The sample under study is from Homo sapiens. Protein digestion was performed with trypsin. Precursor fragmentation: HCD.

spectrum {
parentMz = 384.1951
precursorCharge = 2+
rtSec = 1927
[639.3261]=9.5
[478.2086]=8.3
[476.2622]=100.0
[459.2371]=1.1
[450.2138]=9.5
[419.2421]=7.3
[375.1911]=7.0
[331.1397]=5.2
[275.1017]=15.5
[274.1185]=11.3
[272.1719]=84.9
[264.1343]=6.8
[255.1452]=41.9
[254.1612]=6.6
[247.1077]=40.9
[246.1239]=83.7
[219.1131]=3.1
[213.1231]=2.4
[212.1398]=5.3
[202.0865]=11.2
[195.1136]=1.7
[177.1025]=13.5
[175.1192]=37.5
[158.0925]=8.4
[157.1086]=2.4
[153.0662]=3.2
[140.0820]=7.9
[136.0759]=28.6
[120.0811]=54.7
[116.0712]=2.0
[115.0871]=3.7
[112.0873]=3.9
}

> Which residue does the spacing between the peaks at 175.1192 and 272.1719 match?
Taking the difference yields 97.0527, in agreement with proline (P), residue mass 97.0528.

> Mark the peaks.
y1 +R at 175.1192, y2 +P at 272.1719, y3 +F at 419.2421, y4 +G at 476.2622, y5 +Y at 639.3261, y1-H2O at 157.1086, y1-NH3 at 158.0925, y2-H2O at 254.1612, y2-NH3 at 255.1452, y4-NH3 at 459.2371, b2-H2O at 274.1185, b2-NH3 at 275.1017, b3-H2O at 331.1397, b4-H2O at 478.2086, a2 at 264.1343, p-H2O^2 at 375.1911, immonium R-NH3 at 112.0873, immonium F at 120.0811, immonium Y at 136.0759

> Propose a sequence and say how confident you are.
QYGFPR
Reliability: very strong, 99%

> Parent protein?
Calcium/calmodulin-dependent protein kinase kinase 1 (CAMKK1, Q8N5S9), residues 167 to 172.